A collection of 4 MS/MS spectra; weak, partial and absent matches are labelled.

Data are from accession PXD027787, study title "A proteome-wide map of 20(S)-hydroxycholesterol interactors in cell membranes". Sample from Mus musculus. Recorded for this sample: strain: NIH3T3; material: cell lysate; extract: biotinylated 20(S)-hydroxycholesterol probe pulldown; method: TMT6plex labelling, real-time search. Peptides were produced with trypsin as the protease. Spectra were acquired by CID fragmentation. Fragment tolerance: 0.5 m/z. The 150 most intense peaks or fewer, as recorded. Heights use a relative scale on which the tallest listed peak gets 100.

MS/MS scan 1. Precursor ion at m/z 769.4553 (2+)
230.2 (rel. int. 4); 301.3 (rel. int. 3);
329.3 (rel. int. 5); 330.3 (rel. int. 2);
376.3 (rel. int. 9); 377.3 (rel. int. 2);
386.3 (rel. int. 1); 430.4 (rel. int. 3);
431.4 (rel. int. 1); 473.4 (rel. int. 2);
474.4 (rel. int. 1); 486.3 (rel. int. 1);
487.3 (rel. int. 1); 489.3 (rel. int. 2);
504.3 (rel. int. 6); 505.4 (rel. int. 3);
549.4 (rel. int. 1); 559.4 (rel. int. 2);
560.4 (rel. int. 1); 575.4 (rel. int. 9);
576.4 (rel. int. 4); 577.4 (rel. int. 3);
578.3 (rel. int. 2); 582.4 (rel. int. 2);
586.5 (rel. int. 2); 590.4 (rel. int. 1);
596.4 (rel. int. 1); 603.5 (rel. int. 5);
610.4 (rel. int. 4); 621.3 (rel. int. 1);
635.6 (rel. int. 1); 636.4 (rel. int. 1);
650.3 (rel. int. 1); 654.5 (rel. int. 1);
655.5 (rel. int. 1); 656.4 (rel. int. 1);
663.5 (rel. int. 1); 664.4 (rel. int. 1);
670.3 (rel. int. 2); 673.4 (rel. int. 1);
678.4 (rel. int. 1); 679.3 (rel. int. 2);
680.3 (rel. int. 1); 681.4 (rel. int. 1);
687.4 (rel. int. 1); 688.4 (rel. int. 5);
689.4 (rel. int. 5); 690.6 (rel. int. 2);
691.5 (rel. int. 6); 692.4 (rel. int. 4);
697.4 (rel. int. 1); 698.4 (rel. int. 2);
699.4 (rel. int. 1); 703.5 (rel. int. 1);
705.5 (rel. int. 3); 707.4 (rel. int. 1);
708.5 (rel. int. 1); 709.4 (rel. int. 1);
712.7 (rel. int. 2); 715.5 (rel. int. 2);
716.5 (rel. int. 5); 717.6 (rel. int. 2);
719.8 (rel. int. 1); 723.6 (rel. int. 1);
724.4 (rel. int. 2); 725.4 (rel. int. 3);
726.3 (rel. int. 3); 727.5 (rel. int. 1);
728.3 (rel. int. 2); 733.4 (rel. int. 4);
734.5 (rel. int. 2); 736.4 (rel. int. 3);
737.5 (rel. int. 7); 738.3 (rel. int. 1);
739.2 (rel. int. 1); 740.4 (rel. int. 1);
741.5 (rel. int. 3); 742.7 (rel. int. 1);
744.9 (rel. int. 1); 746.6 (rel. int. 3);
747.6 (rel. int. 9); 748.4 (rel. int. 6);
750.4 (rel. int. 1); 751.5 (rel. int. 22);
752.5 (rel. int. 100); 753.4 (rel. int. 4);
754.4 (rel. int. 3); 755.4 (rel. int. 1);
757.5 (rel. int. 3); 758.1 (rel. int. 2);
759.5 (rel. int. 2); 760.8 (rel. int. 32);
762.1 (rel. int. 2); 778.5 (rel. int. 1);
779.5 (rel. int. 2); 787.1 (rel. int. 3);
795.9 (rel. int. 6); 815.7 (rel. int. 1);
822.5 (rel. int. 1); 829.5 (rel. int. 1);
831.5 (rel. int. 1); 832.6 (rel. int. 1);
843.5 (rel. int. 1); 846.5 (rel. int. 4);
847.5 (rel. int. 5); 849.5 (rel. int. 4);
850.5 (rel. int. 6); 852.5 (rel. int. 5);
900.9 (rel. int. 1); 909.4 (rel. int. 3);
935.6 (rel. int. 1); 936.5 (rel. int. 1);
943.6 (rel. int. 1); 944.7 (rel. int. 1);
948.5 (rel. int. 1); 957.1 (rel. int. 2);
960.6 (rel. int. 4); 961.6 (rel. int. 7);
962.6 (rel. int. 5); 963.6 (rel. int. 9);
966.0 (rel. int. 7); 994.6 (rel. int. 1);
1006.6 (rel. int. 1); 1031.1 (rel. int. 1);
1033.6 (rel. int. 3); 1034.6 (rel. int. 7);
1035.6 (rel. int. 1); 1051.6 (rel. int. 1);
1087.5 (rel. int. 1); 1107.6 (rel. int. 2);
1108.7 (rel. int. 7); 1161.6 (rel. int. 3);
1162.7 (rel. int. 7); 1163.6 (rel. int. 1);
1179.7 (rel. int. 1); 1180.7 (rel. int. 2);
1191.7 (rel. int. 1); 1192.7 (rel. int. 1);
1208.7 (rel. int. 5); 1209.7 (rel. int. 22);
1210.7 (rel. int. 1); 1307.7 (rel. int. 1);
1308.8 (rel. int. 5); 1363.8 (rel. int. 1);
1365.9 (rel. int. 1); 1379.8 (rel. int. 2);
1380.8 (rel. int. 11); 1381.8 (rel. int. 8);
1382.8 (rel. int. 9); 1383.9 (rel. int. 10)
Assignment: [TMT6plex]-VTFN[Deamidated]SALAQK[TMT6plex], probability 0.95
Interpreted peaks: [(301.3, "a1"), (329.3, "b1"), (376.3, "y1"), (377.3, "y1 iso1"), (430.4, "b2"), (504.3, "y2"), (505.4, "y2 iso1"), (575.4, "y3"), (576.4, "y3 iso1"), (577.4, "b3"), (578.3, "b3 iso1"), (688.4, "y4"), (692.4, "b4"), (741.5, "y5-H2O"), (751.5, "a5"), (759.5, "y5"), (760.8, "prec-H2O^2"), (779.5, "b5"), (846.5, "y6"), (850.5, "b6"), (961.6, "y7"), (962.6, "y7 iso1"), (963.6, "b7"), (1034.6, "b8"), (1035.6, "b8 iso1"), (1108.7, "y8"), (1162.7, "b9"), (1163.6, "b9 iso1"), (1209.7, "y9"), (1210.7, "y9 iso1")]

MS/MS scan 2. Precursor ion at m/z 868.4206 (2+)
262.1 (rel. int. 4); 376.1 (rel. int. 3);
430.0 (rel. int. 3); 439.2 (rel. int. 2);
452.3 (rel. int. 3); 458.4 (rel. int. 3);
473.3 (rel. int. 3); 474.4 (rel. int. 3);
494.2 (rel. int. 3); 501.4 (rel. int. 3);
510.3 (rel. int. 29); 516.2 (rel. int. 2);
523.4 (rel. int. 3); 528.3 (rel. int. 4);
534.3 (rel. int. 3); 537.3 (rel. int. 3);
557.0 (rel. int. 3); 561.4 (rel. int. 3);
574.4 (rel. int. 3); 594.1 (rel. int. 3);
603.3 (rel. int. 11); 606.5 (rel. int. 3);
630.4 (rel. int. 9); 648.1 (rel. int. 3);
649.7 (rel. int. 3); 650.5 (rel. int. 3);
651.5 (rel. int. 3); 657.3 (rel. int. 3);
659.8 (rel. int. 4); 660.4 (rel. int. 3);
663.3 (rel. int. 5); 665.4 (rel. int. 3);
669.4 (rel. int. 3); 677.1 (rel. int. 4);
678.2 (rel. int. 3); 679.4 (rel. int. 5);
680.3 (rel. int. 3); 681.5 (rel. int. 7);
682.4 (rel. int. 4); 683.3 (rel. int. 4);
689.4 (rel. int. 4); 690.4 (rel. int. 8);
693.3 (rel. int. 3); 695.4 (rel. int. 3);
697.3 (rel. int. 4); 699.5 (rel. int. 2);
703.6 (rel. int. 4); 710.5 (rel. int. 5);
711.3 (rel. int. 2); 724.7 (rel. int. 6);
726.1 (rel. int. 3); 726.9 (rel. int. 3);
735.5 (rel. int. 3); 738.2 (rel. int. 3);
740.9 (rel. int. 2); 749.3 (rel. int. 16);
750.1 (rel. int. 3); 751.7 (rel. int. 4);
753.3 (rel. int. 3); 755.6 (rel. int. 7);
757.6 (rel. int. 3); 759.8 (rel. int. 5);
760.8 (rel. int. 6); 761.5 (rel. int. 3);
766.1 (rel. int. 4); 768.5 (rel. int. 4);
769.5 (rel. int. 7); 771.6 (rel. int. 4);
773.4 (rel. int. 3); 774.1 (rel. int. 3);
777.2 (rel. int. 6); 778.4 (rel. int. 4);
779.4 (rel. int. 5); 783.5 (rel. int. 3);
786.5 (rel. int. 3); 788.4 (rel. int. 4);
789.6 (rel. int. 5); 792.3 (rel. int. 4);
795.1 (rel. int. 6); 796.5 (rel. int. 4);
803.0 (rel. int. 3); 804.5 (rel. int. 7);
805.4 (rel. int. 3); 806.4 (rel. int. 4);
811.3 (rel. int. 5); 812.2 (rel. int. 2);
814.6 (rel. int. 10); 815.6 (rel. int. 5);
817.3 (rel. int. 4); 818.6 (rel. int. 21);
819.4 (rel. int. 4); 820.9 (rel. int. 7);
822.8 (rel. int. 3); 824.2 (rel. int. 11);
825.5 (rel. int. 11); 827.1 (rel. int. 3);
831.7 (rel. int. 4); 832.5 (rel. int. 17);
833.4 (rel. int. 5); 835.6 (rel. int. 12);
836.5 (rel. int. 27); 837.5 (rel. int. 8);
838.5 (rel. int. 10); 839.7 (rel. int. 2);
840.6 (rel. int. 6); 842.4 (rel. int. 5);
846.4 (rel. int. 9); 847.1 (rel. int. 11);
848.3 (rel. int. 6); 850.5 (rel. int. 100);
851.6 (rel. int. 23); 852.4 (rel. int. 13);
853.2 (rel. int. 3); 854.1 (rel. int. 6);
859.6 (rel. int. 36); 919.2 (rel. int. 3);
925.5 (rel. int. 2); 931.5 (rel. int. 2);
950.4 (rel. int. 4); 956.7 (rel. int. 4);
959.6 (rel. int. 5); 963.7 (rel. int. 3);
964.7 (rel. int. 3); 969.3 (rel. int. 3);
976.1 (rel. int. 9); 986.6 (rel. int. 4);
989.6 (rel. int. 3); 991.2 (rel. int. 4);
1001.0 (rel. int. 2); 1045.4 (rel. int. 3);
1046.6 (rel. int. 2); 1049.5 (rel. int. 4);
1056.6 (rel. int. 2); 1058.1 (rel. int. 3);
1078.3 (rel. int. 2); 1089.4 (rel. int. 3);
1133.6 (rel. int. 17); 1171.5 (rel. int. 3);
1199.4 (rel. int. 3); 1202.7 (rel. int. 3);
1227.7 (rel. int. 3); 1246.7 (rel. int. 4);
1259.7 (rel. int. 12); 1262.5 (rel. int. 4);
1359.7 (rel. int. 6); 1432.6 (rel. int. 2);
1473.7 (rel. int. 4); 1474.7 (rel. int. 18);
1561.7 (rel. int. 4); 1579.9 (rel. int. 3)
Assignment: [TMT6plex]-GNC[Carbamidomethyl]YSFSTVLDSR as its M+1 isotope, probability 0.35; alternatively something unlisted, probability 0.65
Interpreted peaks: [(262.1, "y2"), (561.4, "b3"), (690.4, "y6"), (783.5, "a5"), (811.3, "b5"), (812.2, "b5 iso1"), (1473.7, "b11")]

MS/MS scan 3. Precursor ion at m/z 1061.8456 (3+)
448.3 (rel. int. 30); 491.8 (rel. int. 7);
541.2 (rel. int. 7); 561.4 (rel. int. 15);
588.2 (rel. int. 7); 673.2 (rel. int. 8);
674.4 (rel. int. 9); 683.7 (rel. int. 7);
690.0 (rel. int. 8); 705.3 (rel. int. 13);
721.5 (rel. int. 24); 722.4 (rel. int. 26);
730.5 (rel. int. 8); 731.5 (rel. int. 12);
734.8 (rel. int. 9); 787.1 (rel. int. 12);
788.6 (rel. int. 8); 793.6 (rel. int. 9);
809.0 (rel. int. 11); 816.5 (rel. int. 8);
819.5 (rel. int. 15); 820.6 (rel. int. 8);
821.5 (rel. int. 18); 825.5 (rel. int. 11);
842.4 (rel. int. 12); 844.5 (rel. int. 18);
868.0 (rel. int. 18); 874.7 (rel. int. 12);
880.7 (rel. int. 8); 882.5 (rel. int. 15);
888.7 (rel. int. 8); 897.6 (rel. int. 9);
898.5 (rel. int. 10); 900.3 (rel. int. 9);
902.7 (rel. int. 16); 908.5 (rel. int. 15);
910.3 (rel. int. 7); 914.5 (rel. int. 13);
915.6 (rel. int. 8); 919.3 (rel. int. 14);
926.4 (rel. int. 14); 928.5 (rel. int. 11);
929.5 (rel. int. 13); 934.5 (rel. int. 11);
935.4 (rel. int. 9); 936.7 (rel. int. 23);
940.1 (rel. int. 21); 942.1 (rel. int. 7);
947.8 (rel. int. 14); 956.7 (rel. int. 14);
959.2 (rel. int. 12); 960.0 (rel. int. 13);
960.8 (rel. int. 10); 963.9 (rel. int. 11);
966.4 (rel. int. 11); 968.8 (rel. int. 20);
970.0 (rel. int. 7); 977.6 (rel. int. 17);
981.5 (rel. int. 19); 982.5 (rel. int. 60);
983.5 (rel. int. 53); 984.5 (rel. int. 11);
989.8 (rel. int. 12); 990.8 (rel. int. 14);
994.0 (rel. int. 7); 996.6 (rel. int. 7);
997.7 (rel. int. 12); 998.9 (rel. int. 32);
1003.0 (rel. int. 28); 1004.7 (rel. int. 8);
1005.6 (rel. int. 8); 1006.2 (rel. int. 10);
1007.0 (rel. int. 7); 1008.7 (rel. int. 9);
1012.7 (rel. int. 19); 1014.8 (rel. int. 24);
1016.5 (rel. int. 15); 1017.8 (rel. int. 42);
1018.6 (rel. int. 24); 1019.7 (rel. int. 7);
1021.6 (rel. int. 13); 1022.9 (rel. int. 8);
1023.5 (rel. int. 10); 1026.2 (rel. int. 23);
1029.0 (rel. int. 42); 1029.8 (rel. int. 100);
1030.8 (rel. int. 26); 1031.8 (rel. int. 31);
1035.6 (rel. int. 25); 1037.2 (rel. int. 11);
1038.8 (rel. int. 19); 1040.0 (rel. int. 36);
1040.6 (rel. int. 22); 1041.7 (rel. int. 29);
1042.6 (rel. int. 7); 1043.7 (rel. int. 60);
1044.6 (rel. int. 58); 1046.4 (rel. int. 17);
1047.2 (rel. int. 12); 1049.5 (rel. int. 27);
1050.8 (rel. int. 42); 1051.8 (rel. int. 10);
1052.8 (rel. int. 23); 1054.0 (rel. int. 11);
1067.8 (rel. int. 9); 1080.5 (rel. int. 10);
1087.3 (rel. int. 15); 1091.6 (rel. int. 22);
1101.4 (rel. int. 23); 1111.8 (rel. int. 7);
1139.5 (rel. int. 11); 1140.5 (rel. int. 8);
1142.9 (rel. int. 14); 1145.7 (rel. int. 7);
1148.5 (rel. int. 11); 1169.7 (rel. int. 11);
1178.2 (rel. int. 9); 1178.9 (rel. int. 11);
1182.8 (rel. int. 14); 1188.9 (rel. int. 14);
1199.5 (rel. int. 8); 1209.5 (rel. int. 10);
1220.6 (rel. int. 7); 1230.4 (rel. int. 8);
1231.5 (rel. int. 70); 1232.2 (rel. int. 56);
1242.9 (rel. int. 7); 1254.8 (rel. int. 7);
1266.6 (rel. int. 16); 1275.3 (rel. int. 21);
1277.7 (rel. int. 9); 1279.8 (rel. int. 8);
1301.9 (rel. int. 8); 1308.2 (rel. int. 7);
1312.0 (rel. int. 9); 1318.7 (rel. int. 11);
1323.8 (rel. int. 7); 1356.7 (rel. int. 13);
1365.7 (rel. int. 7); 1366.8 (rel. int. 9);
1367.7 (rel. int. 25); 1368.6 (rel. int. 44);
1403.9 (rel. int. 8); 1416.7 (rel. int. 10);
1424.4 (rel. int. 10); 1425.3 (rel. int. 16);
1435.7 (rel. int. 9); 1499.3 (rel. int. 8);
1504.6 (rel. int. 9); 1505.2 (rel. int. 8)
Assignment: [TMT6plex]-N[Deamidated]M[Oxidation]NTLYPDATPEELQAVDNVC[Carbamidomethyl]IIC[Carbamidomethyl]R as its M+1 isotope, probability 0.60; alternatively [TMT6plex]-NM[Oxidation]N[Deamidated]TLYPDATPEELQAVDNVC[Carbamidomethyl]IIC[Carbamidomethyl]R as its M+1 isotope, probability 0.15; alternatively [TMT6plex]-NM[Oxidation]NTLYPDATPEELQAVDNVC[Carbamidomethyl]IIC[Carbamidomethyl]R as its M+2 isotope, probability 0.10
A deamidated peptide is hard to tell from a heavier isotope of the unmodified one.
Interpreted peaks, taking the likeliest candidate: [(448.3, "y3"), (561.4, "y4"), (721.5, "y5"), (908.5, "y15^2"), (934.5, "y7"), (959.2, "y16^2"), (982.5, "b15^2"), (1017.8, "b16^2"), (1049.5, "y8"), (1067.8, "b17^2"), (1080.5, "b7"), (1231.5, "b20^2"), (1266.6, "b9"), (1367.7, "b10"), (1368.6, "b22^2")]

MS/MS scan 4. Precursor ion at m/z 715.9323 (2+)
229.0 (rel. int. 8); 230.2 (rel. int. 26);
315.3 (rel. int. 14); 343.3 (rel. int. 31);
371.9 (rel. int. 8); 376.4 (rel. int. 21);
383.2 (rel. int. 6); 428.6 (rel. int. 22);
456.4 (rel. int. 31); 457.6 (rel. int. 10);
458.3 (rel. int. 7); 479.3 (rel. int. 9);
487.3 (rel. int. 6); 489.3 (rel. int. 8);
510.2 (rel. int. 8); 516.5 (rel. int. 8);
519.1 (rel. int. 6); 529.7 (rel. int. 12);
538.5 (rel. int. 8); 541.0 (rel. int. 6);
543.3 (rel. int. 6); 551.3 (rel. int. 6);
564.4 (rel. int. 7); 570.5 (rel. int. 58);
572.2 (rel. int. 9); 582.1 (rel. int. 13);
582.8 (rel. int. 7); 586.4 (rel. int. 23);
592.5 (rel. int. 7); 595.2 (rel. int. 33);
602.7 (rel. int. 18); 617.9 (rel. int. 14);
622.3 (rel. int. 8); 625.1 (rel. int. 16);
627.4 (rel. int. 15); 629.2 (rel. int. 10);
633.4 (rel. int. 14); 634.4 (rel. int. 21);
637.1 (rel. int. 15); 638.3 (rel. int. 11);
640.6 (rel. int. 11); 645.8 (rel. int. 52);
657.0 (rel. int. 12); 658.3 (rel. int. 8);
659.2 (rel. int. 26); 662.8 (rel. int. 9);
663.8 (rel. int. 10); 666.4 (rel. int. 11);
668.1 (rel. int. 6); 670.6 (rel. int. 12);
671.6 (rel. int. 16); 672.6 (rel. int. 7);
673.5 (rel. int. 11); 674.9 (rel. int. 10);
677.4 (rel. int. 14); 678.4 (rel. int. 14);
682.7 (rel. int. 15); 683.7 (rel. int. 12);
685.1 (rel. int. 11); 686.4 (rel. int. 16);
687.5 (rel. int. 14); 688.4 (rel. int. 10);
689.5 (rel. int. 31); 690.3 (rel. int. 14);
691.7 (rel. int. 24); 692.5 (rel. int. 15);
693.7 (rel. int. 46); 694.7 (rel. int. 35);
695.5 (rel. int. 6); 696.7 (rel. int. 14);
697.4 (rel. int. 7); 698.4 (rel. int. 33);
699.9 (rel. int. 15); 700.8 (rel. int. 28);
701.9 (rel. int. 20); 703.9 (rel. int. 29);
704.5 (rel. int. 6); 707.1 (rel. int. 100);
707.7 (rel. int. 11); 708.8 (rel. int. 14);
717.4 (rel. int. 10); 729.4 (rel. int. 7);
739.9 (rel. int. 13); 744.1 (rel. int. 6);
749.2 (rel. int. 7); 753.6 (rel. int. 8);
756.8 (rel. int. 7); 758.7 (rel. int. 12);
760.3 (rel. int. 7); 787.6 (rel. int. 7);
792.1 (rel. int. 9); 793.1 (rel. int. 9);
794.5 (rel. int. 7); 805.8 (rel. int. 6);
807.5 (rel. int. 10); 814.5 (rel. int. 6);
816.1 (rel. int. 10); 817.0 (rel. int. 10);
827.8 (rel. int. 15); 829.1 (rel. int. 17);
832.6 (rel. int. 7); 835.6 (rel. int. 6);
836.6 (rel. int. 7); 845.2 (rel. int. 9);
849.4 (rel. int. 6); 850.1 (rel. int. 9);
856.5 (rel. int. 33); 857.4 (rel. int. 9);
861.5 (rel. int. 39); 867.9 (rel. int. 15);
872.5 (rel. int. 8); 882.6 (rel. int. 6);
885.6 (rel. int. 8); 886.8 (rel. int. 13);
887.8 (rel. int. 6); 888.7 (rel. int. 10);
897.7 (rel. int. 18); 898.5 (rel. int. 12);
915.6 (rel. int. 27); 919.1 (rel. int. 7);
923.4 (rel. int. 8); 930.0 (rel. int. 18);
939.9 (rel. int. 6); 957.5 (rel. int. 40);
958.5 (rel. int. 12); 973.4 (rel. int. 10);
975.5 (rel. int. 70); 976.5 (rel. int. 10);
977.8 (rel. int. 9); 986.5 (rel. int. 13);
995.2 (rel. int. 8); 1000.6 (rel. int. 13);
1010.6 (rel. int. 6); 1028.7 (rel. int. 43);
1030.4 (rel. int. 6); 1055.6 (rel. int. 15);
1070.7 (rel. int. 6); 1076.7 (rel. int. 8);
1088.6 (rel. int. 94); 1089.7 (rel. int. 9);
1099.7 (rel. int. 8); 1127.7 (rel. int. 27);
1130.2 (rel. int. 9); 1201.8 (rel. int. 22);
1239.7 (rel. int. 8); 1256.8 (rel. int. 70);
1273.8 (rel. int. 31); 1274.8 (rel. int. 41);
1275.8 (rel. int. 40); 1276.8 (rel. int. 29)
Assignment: [TMT6plex]-LLNFPTIVER, probability 0.85; alternatively something unlisted, probability 0.15
Interpreted peaks: [(315.3, "a1"), (343.3, "b1"), (456.4, "b2"), (457.6, "b2 iso1"), (570.5, "b3"), (689.5, "a4"), (707.1, "prec-H2O^2"), (814.5, "b5"), (861.5, "y7"), (915.6, "b6"), (975.5, "y8"), (976.5, "y8 iso1"), (1010.6, "b7-H2O"), (1028.7, "b7"), (1070.7, "y9-H2O"), (1088.6, "y9"), (1089.7, "y9 iso1"), (1127.7, "b8"), (1239.7, "b9-NH3"), (1256.8, "b9")]